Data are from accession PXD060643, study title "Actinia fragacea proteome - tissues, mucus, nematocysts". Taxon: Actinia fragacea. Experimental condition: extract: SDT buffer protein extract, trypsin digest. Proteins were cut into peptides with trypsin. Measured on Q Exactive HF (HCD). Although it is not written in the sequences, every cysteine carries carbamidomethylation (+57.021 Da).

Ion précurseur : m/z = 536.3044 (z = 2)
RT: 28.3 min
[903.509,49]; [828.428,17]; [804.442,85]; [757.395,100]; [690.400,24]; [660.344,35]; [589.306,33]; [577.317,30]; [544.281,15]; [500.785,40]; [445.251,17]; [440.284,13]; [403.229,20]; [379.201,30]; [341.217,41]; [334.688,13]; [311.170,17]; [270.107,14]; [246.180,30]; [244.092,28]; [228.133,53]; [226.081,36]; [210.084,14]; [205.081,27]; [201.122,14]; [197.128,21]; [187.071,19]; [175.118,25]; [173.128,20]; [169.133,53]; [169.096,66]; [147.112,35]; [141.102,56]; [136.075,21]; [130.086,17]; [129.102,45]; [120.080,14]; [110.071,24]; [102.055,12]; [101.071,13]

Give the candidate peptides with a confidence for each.
APVNLTTEVK (99%)

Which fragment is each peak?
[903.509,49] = y8; [828.428,17] = unassigned; [804.442,85] = y7; [757.395,100] = unassigned; [690.400,24] = y6; [660.344,35] = unassigned; [589.306,33] = unassigned; [577.317,30] = y5; [544.281,15] = unassigned; [500.785,40] = y9^2; [445.251,17] = unassigned; [440.284,13] = unassigned; [403.229,20] = unassigned; [379.201,30] = unassigned; [341.217,41] = unassigned; [334.688,13] = unassigned; [311.170,17] = internal PVN; [270.107,14] = unassigned; [246.180,30] = y2; [244.092,28] = unassigned; [228.133,53] = unassigned; [226.081,36] = unassigned; [210.084,14] = unassigned; [205.081,27] = unassigned; [201.122,14] = unassigned; [197.128,21] = unassigned; [187.071,19] = unassigned; [175.118,25] = unassigned; [173.128,20] = unassigned; [169.133,53] = unassigned; [169.096,66] = b2; [147.112,35] = y1; [141.102,56] = a2; [136.075,21] = unassigned; [130.086,17] = y1-NH3; [129.102,45] = y1-H2O; [120.080,14] = unassigned; [110.071,24] = unassigned; [102.055,12] = E immonium; [101.071,13] = unassigned

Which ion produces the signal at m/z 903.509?
m/z 903.509 is labelled y8, which refers to the last 8 residues (VNLTTEVK), charge 1+.

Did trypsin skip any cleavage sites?
No site was missed.

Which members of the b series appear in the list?
b2.

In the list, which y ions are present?
y1, y2, y5, y6, y7, y8 and y9.